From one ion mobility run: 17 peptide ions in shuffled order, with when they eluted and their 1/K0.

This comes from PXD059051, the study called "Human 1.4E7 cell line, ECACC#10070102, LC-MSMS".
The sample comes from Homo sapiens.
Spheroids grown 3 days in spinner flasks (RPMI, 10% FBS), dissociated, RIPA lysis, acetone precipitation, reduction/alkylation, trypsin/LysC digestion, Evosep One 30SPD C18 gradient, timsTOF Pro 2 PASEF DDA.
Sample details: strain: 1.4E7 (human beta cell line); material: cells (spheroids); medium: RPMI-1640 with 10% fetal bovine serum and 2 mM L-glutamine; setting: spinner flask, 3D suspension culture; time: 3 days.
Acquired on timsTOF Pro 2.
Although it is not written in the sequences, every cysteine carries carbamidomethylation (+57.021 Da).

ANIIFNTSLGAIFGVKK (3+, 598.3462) RT 41.4 min; 1/K0 = 0.870
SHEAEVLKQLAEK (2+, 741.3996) RT 19.7 min; 1/K0 = 1.038
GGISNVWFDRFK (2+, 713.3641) RT 33.6 min; 1/K0 = 1.006
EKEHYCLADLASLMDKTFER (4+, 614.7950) RT 39.2 min; 1/K0 = 0.886
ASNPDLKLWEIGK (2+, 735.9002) RT 30.6 min; 1/K0 = 1.020
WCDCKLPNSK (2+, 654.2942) RT 11.9 min; 1/K0 = 0.921
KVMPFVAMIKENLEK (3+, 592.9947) RT 35.9 min; 1/K0 = 0.865
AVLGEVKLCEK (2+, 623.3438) RT 19.2 min; 1/K0 = 0.944
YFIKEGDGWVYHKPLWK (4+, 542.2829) RT 28.6 min; 1/K0 = 0.802
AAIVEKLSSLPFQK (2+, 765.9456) RT 32.0 min; 1/K0 = 1.051
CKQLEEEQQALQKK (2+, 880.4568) RT 10.6 min; 1/K0 = 1.142
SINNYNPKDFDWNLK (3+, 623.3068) RT 31.2 min; 1/K0 = 0.886
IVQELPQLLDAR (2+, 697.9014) RT 34.5 min; 1/K0 = 0.983
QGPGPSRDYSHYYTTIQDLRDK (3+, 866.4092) RT 25.3 min; 1/K0 = 1.031
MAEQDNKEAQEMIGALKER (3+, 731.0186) RT 26.7 min; 1/K0 = 0.989
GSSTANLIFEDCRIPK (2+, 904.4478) RT 29.0 min; 1/K0 = 1.137
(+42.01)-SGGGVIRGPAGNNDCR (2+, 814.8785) RT 12.6 min; 1/K0 = 1.030